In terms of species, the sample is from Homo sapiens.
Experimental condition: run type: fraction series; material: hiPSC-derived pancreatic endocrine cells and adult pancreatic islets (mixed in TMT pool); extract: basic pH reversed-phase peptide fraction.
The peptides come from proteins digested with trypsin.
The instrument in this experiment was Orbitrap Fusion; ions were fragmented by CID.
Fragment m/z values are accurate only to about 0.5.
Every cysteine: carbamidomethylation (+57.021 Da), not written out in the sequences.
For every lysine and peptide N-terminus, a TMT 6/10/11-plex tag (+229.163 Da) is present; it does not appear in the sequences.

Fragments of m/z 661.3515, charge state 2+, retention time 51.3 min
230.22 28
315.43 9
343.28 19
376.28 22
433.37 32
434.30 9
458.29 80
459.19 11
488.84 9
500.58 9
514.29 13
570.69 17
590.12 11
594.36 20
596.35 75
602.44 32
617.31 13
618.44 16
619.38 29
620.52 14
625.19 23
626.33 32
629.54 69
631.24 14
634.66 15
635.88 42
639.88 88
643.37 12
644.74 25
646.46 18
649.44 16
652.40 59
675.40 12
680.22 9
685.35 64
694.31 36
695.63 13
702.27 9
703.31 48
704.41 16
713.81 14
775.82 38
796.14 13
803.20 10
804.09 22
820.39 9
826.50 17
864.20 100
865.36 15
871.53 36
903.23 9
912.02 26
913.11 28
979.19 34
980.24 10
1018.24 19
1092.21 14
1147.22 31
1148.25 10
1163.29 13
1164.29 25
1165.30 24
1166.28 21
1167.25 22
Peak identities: 343.28 (b1); 458.29 (b2); 459.19 (b2 isotope); 602.44 (b4); 619.38 (y5); 620.52 (y5 isotope); 652.40 (precursor-H2O²⁺); 685.35 (b5-H2O); 703.31 (b5); 704.41 (b5 isotope); 864.20 (y8); 865.36 (y8 isotope); 871.53 (b7); 979.19 (y9); 980.24 (y9 isotope)
Best match: LDGSTPAFER, probability 99%
Mods: only the fixed ones
Precursor mass error: +0.6 ppm
Backbone bonds with an ion: 5 of 9
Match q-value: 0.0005
Source protein: Helicase ARIP4 (RAD54L2, Q9Y4B4)
Protein positions: 785-794
Stretches of unproven order: G3-S4, P6-A7, F8-R10